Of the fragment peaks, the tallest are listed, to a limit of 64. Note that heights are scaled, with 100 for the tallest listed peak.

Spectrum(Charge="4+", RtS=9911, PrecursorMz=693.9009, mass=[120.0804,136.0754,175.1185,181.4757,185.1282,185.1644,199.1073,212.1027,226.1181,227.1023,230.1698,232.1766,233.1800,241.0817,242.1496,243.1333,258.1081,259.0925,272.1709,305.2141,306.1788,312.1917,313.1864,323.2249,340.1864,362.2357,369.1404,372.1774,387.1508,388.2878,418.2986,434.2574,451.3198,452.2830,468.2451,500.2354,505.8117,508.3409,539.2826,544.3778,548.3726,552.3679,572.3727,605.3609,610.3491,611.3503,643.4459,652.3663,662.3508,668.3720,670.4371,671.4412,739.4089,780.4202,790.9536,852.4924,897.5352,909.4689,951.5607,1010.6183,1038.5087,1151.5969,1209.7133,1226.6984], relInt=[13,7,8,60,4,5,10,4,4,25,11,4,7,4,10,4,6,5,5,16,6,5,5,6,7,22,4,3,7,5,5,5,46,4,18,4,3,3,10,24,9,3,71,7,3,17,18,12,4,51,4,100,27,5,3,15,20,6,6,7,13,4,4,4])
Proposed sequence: [+304.2071]-GPIVPEIQALQEEIVIAGC[+57.0215]K[+304.2071] - very strong, 99%
PTMs: a TMTpro tag on the N-terminus, carbamidomethylation on C19 and a TMTpro tag on K20
Precursor mass error: -0.3 ppm
Bond coverage: 12 of 19
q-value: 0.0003
Source protein: Teneurin-4 (Tenm4, Q3UHK6)
Residues: 1041-1060
Order not shown by the fragments: P2-I3, P5-E6, Q8-A9, L10-I14
Explained peaks: b4 at 671.4412; b3 at 572.3727; y3 at 668.3720; y1 at 451.3198; y4 at 739.4089; internal PE at 227.1023; a3 at 544.3778; b1 at 362.2357; b6 at 897.5352; a4 at 643.4459; internal PEIQ at 468.2451; y2 at 611.3503; tag ion at 305.2141; y5 at 852.4924; internal PEIQAL at 652.3663; internal PE-CO at 199.1073; internal IQ at 242.1496; internal PEIQA at 539.2826; internal PEI at 340.1864; internal QEE at 387.1508; b7 at 1010.6183; internal QE at 258.1081; y6 at 951.5607; y2^2+ at 306.1788; internal IQA at 313.1864; internal EE at 259.0925; internal LQEE at 500.2354; internal AL at 185.1282; internal QEE-H2O at 369.1404; internal EE-H2O at 241.0817; internal EI at 243.1333; b9 at 1209.7133; internal EEI at 372.1774

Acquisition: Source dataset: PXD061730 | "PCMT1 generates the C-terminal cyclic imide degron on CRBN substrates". Species listed for the study: Homo sapiens and Mus musculus. Conditions of this sample: run type: fraction series; material: hippocampus; tmt channels: wild type and Crbn knockout mice (4 each); fraction: 14. Proteolysis was carried out with trypsin. Acquisition details: instrument Orbitrap Eclipse, fragmentation HCD.